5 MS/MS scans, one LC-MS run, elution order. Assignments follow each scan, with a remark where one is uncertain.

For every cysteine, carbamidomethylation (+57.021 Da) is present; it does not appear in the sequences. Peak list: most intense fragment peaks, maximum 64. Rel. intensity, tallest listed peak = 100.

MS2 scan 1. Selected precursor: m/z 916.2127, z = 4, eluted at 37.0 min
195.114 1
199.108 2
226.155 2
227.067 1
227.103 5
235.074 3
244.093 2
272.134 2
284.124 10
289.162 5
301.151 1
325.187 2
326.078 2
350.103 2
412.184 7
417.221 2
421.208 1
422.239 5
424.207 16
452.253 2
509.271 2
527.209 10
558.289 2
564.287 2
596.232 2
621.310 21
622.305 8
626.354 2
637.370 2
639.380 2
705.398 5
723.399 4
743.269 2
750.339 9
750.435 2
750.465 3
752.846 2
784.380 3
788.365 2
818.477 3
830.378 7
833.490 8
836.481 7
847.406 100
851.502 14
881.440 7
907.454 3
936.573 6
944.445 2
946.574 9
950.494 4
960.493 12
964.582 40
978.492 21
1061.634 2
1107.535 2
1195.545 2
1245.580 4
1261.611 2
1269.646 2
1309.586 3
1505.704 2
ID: KPPNLSITIPPPEKETQAPGEQDSM[+15.9949]LPEGFQNR
P(correct): 0.90
Molecular formula: C159H253N43O54S
Calculated mass: 3660.8094 Da
Mass error: +3.4 ppm
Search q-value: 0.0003
Protein: Inactive rhomboid protein 2 (RHBDF2, Q6PJF5)
Annotation: 195.114 -> int. PP, 199.108 -> int. PE-CO, 226.155 -> b2, 227.103 -> int. PE, 235.074 -> int. SM[+15.9949], 244.093 -> int. QD, 272.134 -> y2-NH3, 284.124 -> int. PGE, 289.162 -> y2, 301.151 -> int. TQA, 325.187 -> int. PNL, 350.103 -> int. DSM[+15.9949], 412.184 -> int. PGEQ, 417.221 -> y3, 421.208 -> int. PPPE, 422.239 -> int. PPNL, 424.207 -> y7++, 452.253 -> int. PPEK, 509.271 -> int. PPNLS, 527.209 -> int. PGEQD, 564.287 -> y4, 621.310 -> y5, 626.354 -> int. PNLSIT, 637.370 -> b6, 830.378 -> y7-NH3, 833.490 -> b8-H2O, 847.406 -> y7, 851.502 -> b8, 946.574 -> b9-H2O, 960.493 -> y8, 964.582 -> b9, 1061.634 -> b10, 1107.535 -> y9, 1195.545 -> y21-NH3++, 1245.580 -> y11-CH4SO, 1269.646 -> b24-NH3++, 1309.586 -> y11

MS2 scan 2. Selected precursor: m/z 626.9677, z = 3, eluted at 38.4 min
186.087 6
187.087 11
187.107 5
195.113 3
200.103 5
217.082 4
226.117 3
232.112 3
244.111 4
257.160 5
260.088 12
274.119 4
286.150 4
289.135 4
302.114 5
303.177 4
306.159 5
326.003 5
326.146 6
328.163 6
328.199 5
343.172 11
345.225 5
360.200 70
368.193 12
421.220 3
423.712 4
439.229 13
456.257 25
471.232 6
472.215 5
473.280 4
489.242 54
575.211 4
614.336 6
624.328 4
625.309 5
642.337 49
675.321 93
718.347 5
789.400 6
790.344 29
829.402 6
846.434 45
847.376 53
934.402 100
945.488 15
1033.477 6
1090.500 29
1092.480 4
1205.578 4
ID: KGAAQWFGVSGDWEGQR
P(correct): 0.99
Molecular formula: C84H119N25O25
Calculated mass: 1877.8809 Da
Mass error: +0.2 ppm
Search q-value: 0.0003
Protein: Inactive rhomboid protein 2 (RHBDF2, Q6PJF5)
Annotation: 186.087 -> int. GQ, 187.107 -> int. VS, 200.103 -> int. AQ, 257.160 -> b3, 260.088 -> int. SGD, 274.119 -> int. DW-CO, 286.150 -> y2-NH3, 302.114 -> int. DW, 303.177 -> y2, 328.163 -> int. GAAQ, 328.199 -> b4, 343.172 -> y3-NH3, 360.200 -> y3, 423.712 -> b8++, 439.229 -> b5-NH3, 456.257 -> b5, 471.232 -> y4-H2O, 472.215 -> y4-NH3, 489.242 -> y4, 624.328 -> b6-H2O, 625.309 -> b6-NH3, 642.337 -> b6, 675.321 -> y5, 789.400 -> b7, 790.344 -> y6, 829.402 -> b8-NH3, 846.434 -> b8, 847.376 -> y7, 934.402 -> y8, 945.488 -> b9, 1033.477 -> y9, 1090.500 -> y10

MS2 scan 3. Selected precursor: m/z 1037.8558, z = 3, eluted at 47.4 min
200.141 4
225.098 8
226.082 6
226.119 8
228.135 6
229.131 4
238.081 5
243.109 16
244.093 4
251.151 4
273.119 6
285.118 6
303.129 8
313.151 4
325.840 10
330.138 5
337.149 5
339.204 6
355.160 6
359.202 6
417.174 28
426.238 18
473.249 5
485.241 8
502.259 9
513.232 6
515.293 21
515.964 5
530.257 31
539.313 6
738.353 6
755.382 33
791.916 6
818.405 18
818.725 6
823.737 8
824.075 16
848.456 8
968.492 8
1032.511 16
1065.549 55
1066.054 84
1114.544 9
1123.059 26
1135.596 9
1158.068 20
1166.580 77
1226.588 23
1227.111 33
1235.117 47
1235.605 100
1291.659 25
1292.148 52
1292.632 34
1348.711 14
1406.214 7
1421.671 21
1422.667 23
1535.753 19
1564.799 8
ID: unidentified

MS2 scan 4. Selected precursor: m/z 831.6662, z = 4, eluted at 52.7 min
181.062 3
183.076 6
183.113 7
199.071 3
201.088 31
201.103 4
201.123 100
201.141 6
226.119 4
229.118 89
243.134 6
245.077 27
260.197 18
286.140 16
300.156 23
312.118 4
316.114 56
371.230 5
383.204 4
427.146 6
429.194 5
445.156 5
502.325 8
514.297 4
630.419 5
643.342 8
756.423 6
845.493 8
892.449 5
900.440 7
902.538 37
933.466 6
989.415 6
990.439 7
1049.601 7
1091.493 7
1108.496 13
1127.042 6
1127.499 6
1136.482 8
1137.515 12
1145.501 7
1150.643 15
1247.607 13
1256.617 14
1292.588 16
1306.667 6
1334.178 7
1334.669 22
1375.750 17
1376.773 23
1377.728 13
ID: none found

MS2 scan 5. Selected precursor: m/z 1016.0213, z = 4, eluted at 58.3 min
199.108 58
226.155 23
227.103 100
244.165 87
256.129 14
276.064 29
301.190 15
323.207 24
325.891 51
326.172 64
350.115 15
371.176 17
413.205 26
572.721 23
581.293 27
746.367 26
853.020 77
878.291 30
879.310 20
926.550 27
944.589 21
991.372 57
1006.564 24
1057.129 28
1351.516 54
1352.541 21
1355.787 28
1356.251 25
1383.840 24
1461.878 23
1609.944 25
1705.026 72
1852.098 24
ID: unknown

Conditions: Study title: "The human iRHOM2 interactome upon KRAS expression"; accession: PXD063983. The sample comes from Homo sapiens. The study asks which proteins bind the ADAM17 cofactor iRhom2 when oncogenic KRAS signalling is active. HA-tagged iRhom2, or empty vector as a bait control, was pulled down with anti-HA beads from HEK293T cells co-expressing GFP or KRAS G12V, in three independent experiments. Experimental condition: material: cells (anti-HA immunoprecipitate); genotype: HA-iRhom2 wild type; treatment: KRAS G12V expression; medium: DMEM high glucose with 10% FBS; extract: anti-HA pull-down, on-bead tryptic digest. Enzyme used for proteolysis: trypsin. For these measurements the instrument was Q Exactive and fragmentation was done by HCD.